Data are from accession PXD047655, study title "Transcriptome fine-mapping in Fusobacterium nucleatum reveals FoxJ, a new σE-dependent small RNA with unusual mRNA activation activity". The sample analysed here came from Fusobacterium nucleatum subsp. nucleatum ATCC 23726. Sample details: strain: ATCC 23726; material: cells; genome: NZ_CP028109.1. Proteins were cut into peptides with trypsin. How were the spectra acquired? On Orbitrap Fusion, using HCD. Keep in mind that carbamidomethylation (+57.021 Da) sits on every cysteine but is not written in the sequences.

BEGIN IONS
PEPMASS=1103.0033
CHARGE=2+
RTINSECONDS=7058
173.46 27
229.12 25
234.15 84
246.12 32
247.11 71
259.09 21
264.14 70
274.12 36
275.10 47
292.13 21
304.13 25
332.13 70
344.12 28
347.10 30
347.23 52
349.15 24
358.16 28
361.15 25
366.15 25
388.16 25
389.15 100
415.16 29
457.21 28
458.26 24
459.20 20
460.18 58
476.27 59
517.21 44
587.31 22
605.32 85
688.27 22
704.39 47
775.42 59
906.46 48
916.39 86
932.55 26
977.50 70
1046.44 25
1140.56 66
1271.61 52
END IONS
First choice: QYGGAGGDNLMYAMAVEELSK selected as M+1 - 90%
Modified residues: none
Theoretical neutral mass: 2202.9926 Da
Explained intensity: 83%
Cleavages seen: 12 of 20
Observed mass: 2203.992 Da (M+1 peak)
Residues whose order the peaks leave open: Q1-Y2, G4-L10, S20-K21
Fragment annotation:
int VE: 229.12
y2: 234.15
int EE: 259.09
a2: 264.14
b2-H2O: 274.12
b2-NH3: 275.10
b2: 292.13
b3-NH3: 332.13
int GGDN: 344.12
y3: 347.23
b3: 349.15
int VEE: 358.16
int MYA: 366.15
b4-H2O: 388.16
b4-NH3: 389.15
y4-H2O: 458.26
b5-H2O: 459.20
b5-NH3: 460.18
y4: 476.27
b6-NH3: 517.21
y5-H2O: 587.31
y5: 605.32
b8-H2O: 688.27
y6: 704.39
y7: 775.42
y8: 906.46
b10-NH3: 916.39
y9: 977.50
b11-H2O: 1046.44
y10: 1140.56
y11: 1271.61